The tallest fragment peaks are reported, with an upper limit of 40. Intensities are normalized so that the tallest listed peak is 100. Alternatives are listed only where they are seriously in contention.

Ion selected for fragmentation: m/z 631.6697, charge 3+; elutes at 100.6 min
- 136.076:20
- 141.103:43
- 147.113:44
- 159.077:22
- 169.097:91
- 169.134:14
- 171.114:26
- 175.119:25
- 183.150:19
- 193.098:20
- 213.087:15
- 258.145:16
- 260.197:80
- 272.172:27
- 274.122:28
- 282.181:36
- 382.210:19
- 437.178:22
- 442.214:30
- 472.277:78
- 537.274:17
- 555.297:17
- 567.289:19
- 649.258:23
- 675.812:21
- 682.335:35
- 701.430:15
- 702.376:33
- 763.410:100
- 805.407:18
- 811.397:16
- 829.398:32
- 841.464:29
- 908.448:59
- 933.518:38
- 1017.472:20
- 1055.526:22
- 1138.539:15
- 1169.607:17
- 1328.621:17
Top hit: LGIPAIC(cam)IFPHSDPDLK
Chance of being right: 99%
Not ruled out: none in contention
Elemental formula: C87H137N21O24S | Intensity explained: 39% | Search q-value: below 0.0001 | Taxon: Paracoccus denitrificans | Neutral mass: 1891.987 Da | Order not shown by the fragments: L1-G2, P4-I8, H11-D13, P14-D15
Fragment matches:
y2	260.197
y4	472.277
y8	908.448
y1	147.113
internal IPA	282.181
internal PAIC(cam)	442.214
b2	171.114
internal PHSDPD	649.258
y9	1055.526
internal PHSD	437.178
y14(2+)	805.407
y14(3+)	537.274
internal PAIC(cam)I	555.297
y7	811.397

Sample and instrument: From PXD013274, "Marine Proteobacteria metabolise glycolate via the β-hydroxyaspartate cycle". Sampled organism(s): Paracoccus denitrificans PD1222. Experimental condition: strain: PD1222; material: cells; time: mid-exponential phase; extract: SDS lysate, tryptic peptides (SP3). Digested with trypsin. Instrument of acquisition: Q Exactive.